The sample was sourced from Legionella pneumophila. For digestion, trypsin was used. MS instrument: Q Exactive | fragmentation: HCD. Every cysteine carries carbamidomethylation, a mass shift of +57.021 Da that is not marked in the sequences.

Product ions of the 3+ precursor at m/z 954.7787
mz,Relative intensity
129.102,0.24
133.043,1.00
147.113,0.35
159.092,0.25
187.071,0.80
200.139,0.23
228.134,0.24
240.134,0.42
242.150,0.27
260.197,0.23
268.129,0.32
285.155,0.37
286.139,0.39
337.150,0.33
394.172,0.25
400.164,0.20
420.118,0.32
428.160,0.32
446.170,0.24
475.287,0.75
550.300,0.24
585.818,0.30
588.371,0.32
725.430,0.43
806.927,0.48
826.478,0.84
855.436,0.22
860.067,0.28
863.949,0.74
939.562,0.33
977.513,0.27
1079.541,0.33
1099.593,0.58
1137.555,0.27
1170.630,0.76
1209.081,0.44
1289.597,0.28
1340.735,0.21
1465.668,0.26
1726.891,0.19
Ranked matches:
#1 EGVCGSDGM[Oxidation]NINGTNGLACITHISQLK	low
#2 EGVCGSDGM[Oxidation]NINGTNGLACITHLSQLK	low
Measured neutral mass: 2861.314 Da
Explained peaks for the leading candidate: y1-18 at 129.102; immonium C(cam) at 133.043; y1 at 147.113; b2 at 187.071; int(NI-28) at 200.139; int(NI) at 228.134; int(QL) at 242.150; y2 at 260.197; b3-18 at 268.129; int(ING) at 285.155; b3 at 286.139; int(CGSD) at 420.118; b4-18 at 428.160; b4 at 446.170; y4 at 475.287; y9^2+ at 550.300; y10^2+ at 585.818; y5 at 588.371; y6 at 725.430; y15^2+ at 806.927; y7 at 826.478; y16-17^2+ at 855.436; y16^2+ at 863.949; y8 at 939.562; y18^2+ at 977.513; y20^2+ at 1079.541; y9 at 1099.593; y10 at 1170.630; y23^2+ at 1209.081; y12 at 1340.735; y16 at 1726.891